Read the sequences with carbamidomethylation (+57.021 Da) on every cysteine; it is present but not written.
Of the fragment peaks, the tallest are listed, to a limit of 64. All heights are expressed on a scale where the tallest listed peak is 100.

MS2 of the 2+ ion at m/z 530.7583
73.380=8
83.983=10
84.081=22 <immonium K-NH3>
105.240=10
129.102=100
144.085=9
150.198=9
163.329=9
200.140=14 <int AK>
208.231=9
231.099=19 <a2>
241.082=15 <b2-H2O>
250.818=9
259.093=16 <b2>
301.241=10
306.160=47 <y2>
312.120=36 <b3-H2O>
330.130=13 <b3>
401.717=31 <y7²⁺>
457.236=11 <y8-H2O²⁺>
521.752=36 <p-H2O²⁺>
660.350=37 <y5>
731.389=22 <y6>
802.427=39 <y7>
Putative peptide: EEAAKPEMR
Conf.: very high, 99%
Not ruled out: none
PTMs: none; Theoretical neutral mass: 1059.5019 Da; Matched intensity: 66%; Backbone bonds with an ion: 4 of 8; Taxon: Bacillus atrophaeus; Residues the ladder does not order: K5-E7, M8-R9

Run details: Sample from Bacillus atrophaeus ATCC 9372. Sample details: strain: ATCC 9372; material: spores; extract: SDS-PAGE single band, trypsin digest. Protease used: trypsin. Instrument = Q Exactive HF.